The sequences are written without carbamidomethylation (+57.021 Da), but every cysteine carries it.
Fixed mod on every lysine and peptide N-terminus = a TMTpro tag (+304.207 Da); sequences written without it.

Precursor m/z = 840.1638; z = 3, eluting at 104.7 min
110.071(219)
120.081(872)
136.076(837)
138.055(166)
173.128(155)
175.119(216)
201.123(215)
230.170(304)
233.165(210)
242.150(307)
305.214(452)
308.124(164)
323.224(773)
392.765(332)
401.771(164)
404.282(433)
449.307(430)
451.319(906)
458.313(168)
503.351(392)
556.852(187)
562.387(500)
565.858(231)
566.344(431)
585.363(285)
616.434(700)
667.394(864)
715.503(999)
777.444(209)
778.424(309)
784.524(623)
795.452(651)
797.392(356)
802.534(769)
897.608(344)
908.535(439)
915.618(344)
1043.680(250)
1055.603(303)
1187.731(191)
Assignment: VVLVSLQSGYLFIQTDK, probability 0.99
Elemental formula: C105[13C]14H194N22[15N]4O32; Intensity explained: 73%; Cleavages seen: 14 of 16; From protein: Complement C3 (C3, P01024); Observed mass: 2517.470 Da
Assigned peaks: {"imm F": 120.081, "imm Y": 136.076, "internal SL-CO": 173.128, "internal SL": 201.123, "internal LQ": 242.150, "whole tag": 305.214, "internal SGY": 308.124, "b1": 404.282, "y1": 451.319, "b2": 503.351, "y2": 566.344, "b3": 616.434, "y3": 667.394, "b4": 715.503, "y4-H2O": 777.444, "y4-NH3": 778.424, "b5-H2O": 784.524, "y4": 795.452, "b5": 802.534, "b6-H2O": 897.608, "y5": 908.535, "b6": 915.618, "b7": 1043.680, "y6": 1055.603, "b9": 1187.731}

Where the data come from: Sample organism: Homo sapiens. Peptides were generated by digestion with trypsin. Instrument: Orbitrap Exploris 480, HCD.